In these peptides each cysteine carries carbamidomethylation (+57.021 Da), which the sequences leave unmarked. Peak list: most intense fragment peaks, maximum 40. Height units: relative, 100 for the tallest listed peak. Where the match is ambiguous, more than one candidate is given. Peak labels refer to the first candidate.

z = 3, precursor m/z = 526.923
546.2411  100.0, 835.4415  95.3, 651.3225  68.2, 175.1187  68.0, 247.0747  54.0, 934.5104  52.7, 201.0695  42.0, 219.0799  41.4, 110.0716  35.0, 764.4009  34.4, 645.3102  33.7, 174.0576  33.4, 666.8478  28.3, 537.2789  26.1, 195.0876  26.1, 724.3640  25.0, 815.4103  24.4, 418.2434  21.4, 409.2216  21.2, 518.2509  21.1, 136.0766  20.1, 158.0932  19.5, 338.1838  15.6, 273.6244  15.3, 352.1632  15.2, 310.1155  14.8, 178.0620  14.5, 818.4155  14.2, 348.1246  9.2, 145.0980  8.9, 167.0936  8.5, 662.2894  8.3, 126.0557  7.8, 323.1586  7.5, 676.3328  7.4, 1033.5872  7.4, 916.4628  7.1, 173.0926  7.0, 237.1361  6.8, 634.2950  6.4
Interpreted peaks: {"175.1187": "y1", "418.2434": "y4", "676.3328": "y6", "666.8478": "y12²⁺", "724.3640": "y13²⁺", "247.0747": "b2", "348.1246": "b3", "158.0932": "y1-NH3", "815.4103": "y7-NH3", "916.4628": "y8-NH3", "219.0799": "a2"}
Interpretation: MDTANLTREETAAR [very likely, 90%]
Monoisotopic mass: 1577.7468 Da
Intensity explained: 28%
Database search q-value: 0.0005
Measured neutral mass: 1577.747 Da
Residues whose order the peaks leave open: A4-R8, T11-A13
Probable co-eluting peptide: GHDVHVVALNQAYR (3+), giving b2 195.0876, b3 310.1155, y2 338.1838, y3 409.2216, y4 537.2789, b5 546.2411, b6 645.3102, y5 651.3225, y7 835.4415, y8 934.5104, y9 1033.5872

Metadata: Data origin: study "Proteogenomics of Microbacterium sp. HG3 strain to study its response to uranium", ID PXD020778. The sample material stems from Microbacterium sp. Sample details: strain: HG3. The proteins had been digested by trypsin. Instrument for these spectra: Q Exactive HF.